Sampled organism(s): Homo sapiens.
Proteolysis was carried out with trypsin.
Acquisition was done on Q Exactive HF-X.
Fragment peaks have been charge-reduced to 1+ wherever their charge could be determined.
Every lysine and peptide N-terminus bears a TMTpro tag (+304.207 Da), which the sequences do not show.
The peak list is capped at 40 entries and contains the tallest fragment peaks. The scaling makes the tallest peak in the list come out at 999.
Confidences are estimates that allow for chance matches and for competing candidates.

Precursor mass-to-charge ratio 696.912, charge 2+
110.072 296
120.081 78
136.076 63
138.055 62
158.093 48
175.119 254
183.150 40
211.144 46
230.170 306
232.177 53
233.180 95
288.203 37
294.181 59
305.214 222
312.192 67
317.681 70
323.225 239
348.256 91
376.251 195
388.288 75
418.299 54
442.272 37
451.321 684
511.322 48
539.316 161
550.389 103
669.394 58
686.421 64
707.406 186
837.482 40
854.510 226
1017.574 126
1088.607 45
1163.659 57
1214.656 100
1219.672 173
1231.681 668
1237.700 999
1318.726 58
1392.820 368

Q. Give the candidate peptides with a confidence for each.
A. AYPAPLTSIR
Match confidence: 99%
Alternatives: none

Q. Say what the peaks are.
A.
y1+ 175.119
y2+ 288.203
y6+ 686.421
y8+ 854.510
y9+ 1017.574
b1+ 376.251
b2+ 539.316
b4+ 707.406
y1-NH3+ 158.093
y6-NH3+ 669.394
y8-NH3+ 837.482
a1+ 348.256
a2+ 511.322
precursor+ 1392.820
internal PLT-H2O 294.181
internal PLT 312.192
immonium Y 136.076
intact tag 305.214

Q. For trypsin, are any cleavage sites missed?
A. Zero missed sites.